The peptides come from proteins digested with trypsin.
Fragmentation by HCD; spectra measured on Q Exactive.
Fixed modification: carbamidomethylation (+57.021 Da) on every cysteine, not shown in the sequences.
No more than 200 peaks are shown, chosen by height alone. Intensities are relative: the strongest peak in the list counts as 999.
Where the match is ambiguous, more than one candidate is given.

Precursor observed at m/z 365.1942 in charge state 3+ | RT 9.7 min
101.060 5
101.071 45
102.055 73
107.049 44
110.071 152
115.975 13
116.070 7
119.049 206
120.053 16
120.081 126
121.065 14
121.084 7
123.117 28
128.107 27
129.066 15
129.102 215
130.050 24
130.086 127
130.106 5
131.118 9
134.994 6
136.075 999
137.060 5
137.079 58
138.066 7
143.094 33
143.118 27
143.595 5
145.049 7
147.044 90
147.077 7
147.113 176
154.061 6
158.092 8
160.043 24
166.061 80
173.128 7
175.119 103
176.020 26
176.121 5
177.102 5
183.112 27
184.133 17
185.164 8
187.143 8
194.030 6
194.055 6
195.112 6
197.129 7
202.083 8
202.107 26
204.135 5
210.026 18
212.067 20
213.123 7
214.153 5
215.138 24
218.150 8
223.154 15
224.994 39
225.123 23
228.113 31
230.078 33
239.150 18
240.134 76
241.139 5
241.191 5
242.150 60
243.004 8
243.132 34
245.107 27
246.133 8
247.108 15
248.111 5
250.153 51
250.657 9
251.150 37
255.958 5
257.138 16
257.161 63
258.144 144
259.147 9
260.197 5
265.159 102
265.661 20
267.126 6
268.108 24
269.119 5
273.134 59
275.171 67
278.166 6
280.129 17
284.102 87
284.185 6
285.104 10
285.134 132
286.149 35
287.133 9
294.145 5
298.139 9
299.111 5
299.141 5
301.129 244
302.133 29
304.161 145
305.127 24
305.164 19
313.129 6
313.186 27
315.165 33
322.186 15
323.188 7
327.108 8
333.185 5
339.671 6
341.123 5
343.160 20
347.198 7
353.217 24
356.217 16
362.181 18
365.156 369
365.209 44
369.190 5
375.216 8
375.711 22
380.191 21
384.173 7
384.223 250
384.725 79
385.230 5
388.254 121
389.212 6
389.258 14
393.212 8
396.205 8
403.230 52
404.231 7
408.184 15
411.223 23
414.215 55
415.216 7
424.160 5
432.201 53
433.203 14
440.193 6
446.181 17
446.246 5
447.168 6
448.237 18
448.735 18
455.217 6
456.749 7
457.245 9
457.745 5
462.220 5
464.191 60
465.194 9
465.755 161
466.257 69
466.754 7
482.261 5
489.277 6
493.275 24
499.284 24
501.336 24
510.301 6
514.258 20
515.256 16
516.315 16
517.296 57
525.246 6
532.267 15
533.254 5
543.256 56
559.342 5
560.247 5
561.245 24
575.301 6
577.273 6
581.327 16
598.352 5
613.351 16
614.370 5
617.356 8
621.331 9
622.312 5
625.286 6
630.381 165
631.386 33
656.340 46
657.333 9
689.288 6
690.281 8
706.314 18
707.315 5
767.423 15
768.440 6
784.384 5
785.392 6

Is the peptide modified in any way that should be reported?
Nope.

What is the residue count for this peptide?
It contains 8 residues.

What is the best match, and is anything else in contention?
YYHLELQK - 0.99

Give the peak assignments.
immonium Q	101.071
immonium E	102.055
immonium H	110.071
y1-H2O	129.102
y1-NH3	130.086
y1-H2O iso1	130.106
immonium Y	136.075
immonium Y iso1	137.079
y1	147.113
int LQ-CO	214.153
int LE-CO	215.138
int HL-CO	223.154
int LE-H2O	225.123
int LQ	242.150
int LE	243.132
int HL	251.150
y2-H2O	257.161
y2-NH3	258.144
y2-NH3 iso1	259.147
int YH-CO	273.134
y2	275.171
int YH	301.129
int YH iso1	302.133
int LEL	356.217
int HLE-H2O	362.181
y6-H2O++	375.216
y6-NH3++	375.711
int HLE	380.191
y6++	384.223
y6++ iso1	384.725
y6++ iso2	385.230
y3	388.254
y3 iso1	389.258
int YHL	414.215
int YHL iso1	415.216
b3-H2O	446.181
y7-H2O++	456.749
y7-NH3++	457.245
y7-NH3++ iso1	457.745
b3	464.191
b3 iso1	465.194
y7++	465.755
y7++ iso1	466.257
y7++ iso2	466.754
int HLEL	493.275
y4-H2O	499.284
y4	517.296
int YHLE	543.256
b4	577.273
y5-NH3	613.351
y5	630.381
y5 iso1	631.386
b5	706.314
b5 iso1	707.315

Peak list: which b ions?
b3, b4 and b5.

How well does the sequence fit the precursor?
Theory gives m/z 365.1941; the error is then +0.3 ppm.

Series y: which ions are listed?
y1, y2, y3, y4, y5, y6 and y7.

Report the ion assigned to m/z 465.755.
m/z 465.755 represents y7++, namely the last 7 residues (YHLELQK), charge 2+.